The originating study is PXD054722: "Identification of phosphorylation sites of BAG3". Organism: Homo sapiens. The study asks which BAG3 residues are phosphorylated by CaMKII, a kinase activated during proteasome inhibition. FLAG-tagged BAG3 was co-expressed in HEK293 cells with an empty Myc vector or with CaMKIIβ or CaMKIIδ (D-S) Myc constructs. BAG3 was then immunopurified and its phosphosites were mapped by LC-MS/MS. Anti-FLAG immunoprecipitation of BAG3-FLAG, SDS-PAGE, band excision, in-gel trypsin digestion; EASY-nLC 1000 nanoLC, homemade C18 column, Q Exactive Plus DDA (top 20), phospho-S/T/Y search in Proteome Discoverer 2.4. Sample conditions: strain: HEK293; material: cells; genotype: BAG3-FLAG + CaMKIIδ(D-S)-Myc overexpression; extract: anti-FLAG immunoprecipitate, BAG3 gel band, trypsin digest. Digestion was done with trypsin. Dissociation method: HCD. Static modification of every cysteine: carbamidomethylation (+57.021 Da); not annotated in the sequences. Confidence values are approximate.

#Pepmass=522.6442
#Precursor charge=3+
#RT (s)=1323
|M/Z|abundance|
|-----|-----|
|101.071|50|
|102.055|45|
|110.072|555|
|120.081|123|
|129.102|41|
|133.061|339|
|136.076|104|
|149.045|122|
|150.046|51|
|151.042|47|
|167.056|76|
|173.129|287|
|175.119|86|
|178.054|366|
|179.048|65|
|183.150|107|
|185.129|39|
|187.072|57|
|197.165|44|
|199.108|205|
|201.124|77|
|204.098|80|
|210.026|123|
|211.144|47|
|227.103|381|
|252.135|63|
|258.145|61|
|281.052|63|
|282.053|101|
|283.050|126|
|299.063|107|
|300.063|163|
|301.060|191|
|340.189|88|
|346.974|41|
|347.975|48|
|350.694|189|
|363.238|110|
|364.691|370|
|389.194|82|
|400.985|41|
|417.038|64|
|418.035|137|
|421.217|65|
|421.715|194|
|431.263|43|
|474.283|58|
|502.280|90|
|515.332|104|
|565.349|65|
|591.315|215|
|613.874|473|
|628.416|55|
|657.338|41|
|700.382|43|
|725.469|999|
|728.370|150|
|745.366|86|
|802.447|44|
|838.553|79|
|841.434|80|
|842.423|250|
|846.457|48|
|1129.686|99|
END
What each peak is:
  175.119 y1 +R
  515.332 y4 +QVI
  628.416 y5 +I
  725.469 y6 +P
  363.238 y6(2+)
  838.553 y7 +I
  1129.686 y10 +PGH
  565.349 y10(2+)
  613.874 y11(2+) +P
  227.103 b2 +PE
  340.189 b3 +L
  591.315 b6 +PPG
  728.370 b7 +H
  364.691 b7(2+)
  199.108 a2
  700.382 a7
  183.150 LP-CO internal
  211.144 LP internal
  252.135 PPG internal
  389.194 PPGH internal
  502.280 PPGHI internal
  101.071 immonium Q
  102.055 immonium E
  110.072 immonium H
Candidate: PELPPGHIPIQVIR (prob. 99%)
Theoretical neutral mass: 1564.9089 Da
Share of listed intensity explained: 52%
Bond coverage: 9 of 13
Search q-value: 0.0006
From protein: BAG family molecular chaperone regulator 3 (BAG3, O95817)
Species: Homo sapiens
Observed mass: 1564.911 Da